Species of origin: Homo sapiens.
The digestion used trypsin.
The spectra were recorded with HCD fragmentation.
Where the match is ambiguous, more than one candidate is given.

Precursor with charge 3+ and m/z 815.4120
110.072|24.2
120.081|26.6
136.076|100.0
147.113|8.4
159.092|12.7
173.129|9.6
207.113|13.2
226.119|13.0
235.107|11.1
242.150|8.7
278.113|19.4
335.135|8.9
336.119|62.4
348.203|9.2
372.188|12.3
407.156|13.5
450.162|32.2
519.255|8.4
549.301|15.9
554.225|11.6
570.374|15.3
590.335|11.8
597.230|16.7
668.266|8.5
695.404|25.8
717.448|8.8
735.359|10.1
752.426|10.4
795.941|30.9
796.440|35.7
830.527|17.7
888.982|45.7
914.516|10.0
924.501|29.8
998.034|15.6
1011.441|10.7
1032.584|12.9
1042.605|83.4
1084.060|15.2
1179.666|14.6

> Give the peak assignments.
imm(Y) = 136.08, y9 = 1042.61, internal-YGD = 336.12, y15 2+ = 888.98, y14 2+ iso1 = 796.44, b4 = 450.16, y14 2+ = 795.94, y16 2+ = 924.50, imm(F) = 120.08, y12 2+ = 695.40, imm(H) = 110.07, b2 = 278.11, y7 = 830.53, b5 = 597.23, y17 2+ = 998.03, y5 = 570.37, y19 2+ = 1084.06, y10 = 1179.67, imm(W) = 159.09, y10 2+ = 590.34, y13 2+ = 752.43, internal-PLH = 348.20, b3 = 335.14, y6 = 717.45, b6 = 668.27, y1 = 147.11

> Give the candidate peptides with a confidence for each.
  [Carbamyl]-AYGDFAWSNPLHPDIFPGLRK	confident, 99%

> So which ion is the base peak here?
The ion observed at m/z 136.076 is imm(Y). It represents the immonium ion of tyrosine.

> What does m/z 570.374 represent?
Ion y5 is the peak at m/z 570.374: the last 5 residues (PGLRK), charge 1+.

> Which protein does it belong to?
Sphingosine-1-phosphate lyase 1 (SGPL1, O95470), residues 163 to 183.